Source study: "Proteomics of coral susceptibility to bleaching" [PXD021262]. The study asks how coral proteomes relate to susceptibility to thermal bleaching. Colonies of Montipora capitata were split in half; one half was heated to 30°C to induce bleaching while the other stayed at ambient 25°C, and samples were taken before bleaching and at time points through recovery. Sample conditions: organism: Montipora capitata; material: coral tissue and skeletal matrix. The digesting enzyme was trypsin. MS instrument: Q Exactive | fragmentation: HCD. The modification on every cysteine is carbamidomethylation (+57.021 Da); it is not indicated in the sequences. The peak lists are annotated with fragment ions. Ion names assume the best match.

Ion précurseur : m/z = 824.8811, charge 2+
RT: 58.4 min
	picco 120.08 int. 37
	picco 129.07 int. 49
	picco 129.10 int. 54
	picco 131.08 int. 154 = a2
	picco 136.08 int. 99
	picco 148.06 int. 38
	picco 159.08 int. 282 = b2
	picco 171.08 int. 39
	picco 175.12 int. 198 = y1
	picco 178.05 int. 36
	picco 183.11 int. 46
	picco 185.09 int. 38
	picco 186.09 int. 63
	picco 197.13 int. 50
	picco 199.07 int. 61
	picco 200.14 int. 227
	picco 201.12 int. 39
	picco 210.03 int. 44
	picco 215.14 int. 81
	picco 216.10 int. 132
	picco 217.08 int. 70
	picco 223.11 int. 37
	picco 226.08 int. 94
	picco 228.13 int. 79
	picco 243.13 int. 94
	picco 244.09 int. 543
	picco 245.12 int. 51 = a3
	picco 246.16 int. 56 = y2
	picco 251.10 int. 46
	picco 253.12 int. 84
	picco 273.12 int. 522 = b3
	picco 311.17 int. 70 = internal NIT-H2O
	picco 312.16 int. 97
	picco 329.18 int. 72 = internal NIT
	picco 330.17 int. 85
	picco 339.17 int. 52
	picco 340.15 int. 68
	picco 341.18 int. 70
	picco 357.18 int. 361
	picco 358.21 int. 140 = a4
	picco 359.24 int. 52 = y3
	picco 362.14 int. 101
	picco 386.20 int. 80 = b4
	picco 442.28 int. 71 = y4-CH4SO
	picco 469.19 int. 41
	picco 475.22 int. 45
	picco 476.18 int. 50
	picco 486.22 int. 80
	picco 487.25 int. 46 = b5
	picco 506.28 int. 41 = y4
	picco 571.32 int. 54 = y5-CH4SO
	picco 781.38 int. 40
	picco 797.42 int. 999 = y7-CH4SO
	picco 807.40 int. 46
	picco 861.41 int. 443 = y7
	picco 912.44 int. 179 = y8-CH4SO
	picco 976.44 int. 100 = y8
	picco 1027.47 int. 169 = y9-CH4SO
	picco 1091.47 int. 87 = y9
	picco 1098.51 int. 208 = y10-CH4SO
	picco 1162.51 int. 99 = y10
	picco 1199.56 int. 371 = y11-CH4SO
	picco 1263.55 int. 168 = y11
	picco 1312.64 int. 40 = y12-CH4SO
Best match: SANITADDPEEM(+15.99)IAR [high, 99%]
Mods: oxidation on M12
Error: +4.0 ppm
Explained intensity: 59%
Order not fixed by the main ion series: S1-A2, P9-E11